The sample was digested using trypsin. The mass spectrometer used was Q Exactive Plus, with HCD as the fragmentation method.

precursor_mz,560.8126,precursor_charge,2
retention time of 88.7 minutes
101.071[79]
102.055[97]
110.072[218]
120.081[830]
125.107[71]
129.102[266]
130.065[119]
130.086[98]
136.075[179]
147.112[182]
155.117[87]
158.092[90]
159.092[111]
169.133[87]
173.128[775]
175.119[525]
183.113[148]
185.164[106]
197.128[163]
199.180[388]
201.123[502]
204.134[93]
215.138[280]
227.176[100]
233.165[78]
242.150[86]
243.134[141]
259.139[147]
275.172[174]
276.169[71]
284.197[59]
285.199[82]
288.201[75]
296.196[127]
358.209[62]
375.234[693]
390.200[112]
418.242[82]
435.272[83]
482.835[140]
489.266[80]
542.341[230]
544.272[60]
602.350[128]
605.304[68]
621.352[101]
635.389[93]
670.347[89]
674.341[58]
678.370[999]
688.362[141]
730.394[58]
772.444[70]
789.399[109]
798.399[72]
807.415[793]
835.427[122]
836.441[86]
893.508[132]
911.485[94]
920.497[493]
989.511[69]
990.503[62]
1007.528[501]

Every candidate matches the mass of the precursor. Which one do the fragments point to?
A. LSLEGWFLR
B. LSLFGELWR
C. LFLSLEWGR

A. Matching the b and y ions to the spectrum gives 9 for A, 5 for B and 2 for C.

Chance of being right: 99%
What each peak is:
- 102.055: E immonium
- 120.081: F immonium
- 158.092: y1-NH3
- 159.092: W immonium
- 173.128: a2
- 175.119: y1
- 183.113: b2-H2O
- 201.123: b2
- 215.138: internal LE-CO
- 243.134: internal LE
- 288.201: y2
- 296.196: b3-H2O
- 418.242: y3-NH3
- 435.272: y3
- 621.352: y4
- 678.370: y5
- 789.399: y6-H2O
- 807.415: y6
- 920.497: y7
- 989.511: y8-H2O
- 990.503: y8-NH3
- 1007.528: y8